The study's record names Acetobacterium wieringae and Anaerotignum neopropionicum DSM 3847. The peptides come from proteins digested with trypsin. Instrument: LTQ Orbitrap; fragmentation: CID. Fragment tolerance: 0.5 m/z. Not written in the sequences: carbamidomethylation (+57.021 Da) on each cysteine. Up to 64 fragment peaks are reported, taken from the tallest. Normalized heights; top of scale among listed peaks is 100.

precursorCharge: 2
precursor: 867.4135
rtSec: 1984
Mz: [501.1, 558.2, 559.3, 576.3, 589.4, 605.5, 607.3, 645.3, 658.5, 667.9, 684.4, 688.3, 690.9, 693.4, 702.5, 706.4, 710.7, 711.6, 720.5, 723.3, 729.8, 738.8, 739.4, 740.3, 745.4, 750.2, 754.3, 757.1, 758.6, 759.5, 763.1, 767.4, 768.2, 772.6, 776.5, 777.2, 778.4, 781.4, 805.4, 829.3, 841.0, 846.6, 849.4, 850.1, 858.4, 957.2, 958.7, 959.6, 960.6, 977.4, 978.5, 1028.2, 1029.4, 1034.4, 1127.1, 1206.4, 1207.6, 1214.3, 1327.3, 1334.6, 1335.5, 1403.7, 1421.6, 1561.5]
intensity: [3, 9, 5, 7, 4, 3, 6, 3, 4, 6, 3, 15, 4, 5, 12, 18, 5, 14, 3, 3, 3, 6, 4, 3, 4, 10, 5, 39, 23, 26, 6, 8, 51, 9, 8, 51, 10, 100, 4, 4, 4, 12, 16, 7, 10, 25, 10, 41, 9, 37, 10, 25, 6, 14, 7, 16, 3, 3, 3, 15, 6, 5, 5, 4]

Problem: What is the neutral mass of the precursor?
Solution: 1732.812 Da, obtained as 2 × (m/z − 1.00728).

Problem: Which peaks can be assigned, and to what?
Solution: y7 at 757.1; y9 +SI at 957.2; y10 +A at 1028.2; y15 at 1561.5; y15²⁺ at 781.4; b6 at 607.3; b7 +V at 706.4; b8 +A at 777.2; b10 +SI at 977.4; b11 +G at 1034.4; b13 +GD at 1206.4; b14 +Q at 1334.6; b15 +S at 1421.6; b7-H2O at 688.3; prec-H2O²⁺ at 858.4; b10 13C at 978.5; y10 13C at 1029.4; b13 13C at 1207.6; b14 13C at 1335.5

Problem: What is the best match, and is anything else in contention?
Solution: TAPHLSVASIGGDQSMY - 0.99

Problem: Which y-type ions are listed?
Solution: y7, y9, y10 and y15.